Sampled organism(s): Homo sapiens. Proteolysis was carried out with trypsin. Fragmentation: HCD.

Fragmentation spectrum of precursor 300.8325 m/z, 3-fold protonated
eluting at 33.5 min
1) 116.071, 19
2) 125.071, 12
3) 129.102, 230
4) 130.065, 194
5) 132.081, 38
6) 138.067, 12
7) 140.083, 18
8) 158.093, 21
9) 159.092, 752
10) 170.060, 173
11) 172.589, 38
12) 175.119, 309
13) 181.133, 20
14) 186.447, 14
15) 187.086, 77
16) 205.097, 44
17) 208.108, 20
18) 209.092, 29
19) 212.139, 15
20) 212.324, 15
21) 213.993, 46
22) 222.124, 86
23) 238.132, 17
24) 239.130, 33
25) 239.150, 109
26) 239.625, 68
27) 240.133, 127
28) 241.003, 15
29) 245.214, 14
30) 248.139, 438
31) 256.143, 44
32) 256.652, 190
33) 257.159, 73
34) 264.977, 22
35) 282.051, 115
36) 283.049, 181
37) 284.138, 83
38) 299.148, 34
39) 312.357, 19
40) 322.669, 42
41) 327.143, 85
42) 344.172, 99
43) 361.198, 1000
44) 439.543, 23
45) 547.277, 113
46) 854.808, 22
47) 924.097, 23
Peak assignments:
| m/z | ion |
|---|---|
| 175.119 | y1 |
| 361.198 | y2 |
| 547.277 | y3 |
| 322.669 | y4^2 |
| 257.159 | b2 |
| 158.093 | y1-NH3 |
| 344.172 | y2-NH3 |
| 172.589 | y2-NH3^2 |
| 239.150 | b2-H2O |
| 240.133 | b2-NH3 |
| 256.143 | PW-CO internal |
| 284.138 | PW internal |
| 159.092 | imm. W |
Candidate: KQPWWR
ID confidence: 0.95
Not ruled out: nothing close
Modifications: none | Chemical formula: C44H61N13O8 | Mass error: -1.0 ppm | Matched intensity: 54% | Protein match: FUN14 domain-containing protein 2 (FUNDC2, Q9BWH2) | Protein positions: 62-67 | Precursor neutral mass: 899.476 Da